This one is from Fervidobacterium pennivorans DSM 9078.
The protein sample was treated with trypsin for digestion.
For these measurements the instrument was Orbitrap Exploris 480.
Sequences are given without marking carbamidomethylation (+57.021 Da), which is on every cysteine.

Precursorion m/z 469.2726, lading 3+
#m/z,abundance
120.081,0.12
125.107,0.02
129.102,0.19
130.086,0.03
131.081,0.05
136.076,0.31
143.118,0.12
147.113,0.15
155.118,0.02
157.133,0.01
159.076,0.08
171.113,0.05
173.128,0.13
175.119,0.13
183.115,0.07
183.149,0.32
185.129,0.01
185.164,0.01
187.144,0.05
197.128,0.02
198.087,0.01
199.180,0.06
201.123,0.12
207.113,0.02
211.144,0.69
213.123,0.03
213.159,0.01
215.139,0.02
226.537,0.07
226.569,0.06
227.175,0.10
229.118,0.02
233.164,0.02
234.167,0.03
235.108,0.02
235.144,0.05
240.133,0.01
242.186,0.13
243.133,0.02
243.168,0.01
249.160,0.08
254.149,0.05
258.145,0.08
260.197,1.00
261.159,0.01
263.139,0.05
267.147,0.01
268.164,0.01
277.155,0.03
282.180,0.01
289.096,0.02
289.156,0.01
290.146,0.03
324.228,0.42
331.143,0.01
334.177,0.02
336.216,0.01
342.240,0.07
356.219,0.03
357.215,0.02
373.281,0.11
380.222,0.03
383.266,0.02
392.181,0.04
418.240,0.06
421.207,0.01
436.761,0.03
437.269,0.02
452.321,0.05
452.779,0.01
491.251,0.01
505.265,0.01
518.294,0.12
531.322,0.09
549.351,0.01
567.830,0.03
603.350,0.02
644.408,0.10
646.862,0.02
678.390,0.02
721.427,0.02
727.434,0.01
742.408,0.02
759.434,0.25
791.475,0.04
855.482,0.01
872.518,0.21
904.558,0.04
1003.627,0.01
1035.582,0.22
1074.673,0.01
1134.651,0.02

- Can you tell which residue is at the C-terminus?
  Arginine (R)

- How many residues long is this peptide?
  Its length is 12 residues.

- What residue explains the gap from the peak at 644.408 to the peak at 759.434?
  The step is 115.026; aspartate (D) has residue mass 115.027 and matches it.

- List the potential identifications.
  LSAVYLDILKDR
Est. probability: 0.99

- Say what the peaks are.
  imm. Y 136.08
y6 759.43
y8 1035.58
y7 872.52
y1 175.12
a2 173.13
b2 201.12
y8++ 518.29
y5 644.41
y4 531.32
SAV internal 258.15
b2-H2O 183.12
y3 418.24
b3-H2O 254.15
YLD internal 392.18
y9++ 567.83
y7++ 436.76
y6++ 380.22
y2 290.15
y11++ 646.86
y9 1134.65
AVY internal 334.18
LKD internal 357.22
y10++ 603.35
y6-NH3 742.41
SAV-H2O internal 240.13
SAVY internal 421.21
VYLD internal 491.25
YLDI internal 505.27

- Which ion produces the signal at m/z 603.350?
  The peak at m/z 603.350 belongs to y10++, i.e. the last 10 residues (AVYLDILKDR), charge 2+.

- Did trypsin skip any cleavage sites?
  Cleavage was missed after K10, for a total of 1.

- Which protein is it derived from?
  Isoleucine--tRNA ligase (ileS, Q9XDB4), residues 710 to 721.